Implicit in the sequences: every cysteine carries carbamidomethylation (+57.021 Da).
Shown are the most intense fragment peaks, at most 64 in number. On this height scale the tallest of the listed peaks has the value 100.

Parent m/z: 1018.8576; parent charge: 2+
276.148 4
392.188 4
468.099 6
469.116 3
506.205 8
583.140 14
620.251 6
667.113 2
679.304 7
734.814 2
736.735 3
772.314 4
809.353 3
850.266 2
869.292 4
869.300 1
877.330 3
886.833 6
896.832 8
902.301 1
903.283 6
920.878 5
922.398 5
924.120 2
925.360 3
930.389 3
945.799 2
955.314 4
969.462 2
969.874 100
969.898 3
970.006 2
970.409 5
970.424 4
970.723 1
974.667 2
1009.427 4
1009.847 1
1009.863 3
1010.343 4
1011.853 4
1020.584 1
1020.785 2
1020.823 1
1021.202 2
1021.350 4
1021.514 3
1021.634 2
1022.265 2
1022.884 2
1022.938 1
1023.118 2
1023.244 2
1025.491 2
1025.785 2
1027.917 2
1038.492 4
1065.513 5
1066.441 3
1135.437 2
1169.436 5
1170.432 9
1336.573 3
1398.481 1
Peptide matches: {"ANS[+79.9663]DDERPVAS[+79.9663]DNDDEK": "highly likely"}
PTMs: phosphorylation on S3 and phosphorylation on S11
Error: -1.9 ppm
Bond coverage: 6 of 16
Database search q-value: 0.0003
From protein: RNA polymerase-associated protein LEO1 (LEO1, Q8WVC0)
Protein positions: 210-226
Taxon: Homo sapiens
Precursor neutral mass: 2035.701 Da
Explained peaks:
506.21,y4
583.14,b5
620.25,y5
850.27,b7-H2O
877.33,y15-H3PO4^2
896.83,b16-H3PO4^2
945.80,b16^2
955.31,y8-H2O
969.87,parent-H3PO4^2
1009.85,parent-H2O^2
1010.34,parent-NH3^2
1135.44,b10
1169.44,y10

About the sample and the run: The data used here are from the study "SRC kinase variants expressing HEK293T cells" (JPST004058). Taxon: Homo sapiens. enzyme=trypsin.